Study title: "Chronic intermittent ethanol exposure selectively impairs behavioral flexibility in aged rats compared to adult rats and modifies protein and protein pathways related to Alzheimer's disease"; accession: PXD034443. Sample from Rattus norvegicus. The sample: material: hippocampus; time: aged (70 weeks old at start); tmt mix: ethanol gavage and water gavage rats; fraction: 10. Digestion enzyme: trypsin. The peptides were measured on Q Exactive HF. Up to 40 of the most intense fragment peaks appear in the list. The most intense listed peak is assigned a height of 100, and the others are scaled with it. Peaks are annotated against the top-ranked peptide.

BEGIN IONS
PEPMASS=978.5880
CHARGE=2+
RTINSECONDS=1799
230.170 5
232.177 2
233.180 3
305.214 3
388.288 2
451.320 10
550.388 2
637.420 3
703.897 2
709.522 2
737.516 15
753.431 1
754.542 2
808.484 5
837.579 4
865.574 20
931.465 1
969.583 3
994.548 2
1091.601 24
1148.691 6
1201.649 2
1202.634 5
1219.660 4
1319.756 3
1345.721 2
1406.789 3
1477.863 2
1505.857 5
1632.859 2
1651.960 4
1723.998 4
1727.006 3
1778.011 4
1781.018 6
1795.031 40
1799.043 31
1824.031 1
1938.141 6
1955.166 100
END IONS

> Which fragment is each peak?
305.214 cleaved tag, 451.320 y1, 550.388 y2, 637.420 y3, 703.897 b8++, 709.522 a1, 737.516 b1, 753.431 b9++, 808.484 y5, 837.579 a2, 865.574 b2, 969.583 p-H2O++, 994.548 y7, 1091.601 y8, 1148.691 b5, 1201.649 y9-H2O, 1202.634 y9-NH3, 1219.660 y9, 1319.756 b7, 1406.789 b8, 1477.863 a9, 1505.857 b9

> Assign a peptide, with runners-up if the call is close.
[TMTpro]-K[TMTpro]QPGEGNSVK[TMTpro]
Confidence: confident
Also possible: nothing close

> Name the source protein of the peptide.
A-kinase anchor protein 7 isoforms delta and gamma (Akap7, Q6JP77), residues 328 to 337 (not unique: other genes encoding it, 1).

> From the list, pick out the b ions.
b1, b2, b5, b7, b8 and b9.